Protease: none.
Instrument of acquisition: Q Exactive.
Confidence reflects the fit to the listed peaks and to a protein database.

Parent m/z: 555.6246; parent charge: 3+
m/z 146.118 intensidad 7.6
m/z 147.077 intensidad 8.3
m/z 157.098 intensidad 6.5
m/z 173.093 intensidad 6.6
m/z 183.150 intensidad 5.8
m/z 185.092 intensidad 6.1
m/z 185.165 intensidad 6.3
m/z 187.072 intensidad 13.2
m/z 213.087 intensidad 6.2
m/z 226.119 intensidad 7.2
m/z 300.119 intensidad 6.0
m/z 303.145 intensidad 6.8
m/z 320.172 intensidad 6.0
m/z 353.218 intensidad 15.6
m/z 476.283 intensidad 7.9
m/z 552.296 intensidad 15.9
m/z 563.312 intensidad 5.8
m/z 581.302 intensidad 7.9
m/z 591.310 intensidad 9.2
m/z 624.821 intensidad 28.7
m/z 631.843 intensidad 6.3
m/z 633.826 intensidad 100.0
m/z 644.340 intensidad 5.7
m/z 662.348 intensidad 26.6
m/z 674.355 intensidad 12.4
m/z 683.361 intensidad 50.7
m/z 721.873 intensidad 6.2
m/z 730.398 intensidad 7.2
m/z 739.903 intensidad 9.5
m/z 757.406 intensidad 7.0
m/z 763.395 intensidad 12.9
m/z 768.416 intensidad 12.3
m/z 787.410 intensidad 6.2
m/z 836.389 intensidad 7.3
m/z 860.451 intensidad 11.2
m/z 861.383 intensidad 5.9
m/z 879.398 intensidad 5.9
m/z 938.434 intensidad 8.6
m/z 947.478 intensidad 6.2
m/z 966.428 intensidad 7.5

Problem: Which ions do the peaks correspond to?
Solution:
mz,ion
157.10,int. SP-CO
173.09,int. TA
185.09,int. SP
187.07,b2
320.17,int. YR
552.30,y10^2
591.31,y5
624.82,y11-H2O^2
633.83,y11^2
644.34,y6-H2O
662.35,y6
674.36,y12-H2O^2
683.36,y12^2
721.87,b13-H2O^2
739.90,y13^2
763.40,y7
768.42,y14^2
787.41,b7-H2O
860.45,y8
947.48,y9

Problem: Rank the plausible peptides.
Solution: EGLVYRSPTATREVS [0.99]

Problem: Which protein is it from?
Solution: Telomere length regulation protein TEL2 homolog (Telo2, Q9DC40, Mus musculus), residues 540 to 554.

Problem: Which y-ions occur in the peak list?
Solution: y5, y6, y7, y8, y9, y10, y11, y12, y13 and y14.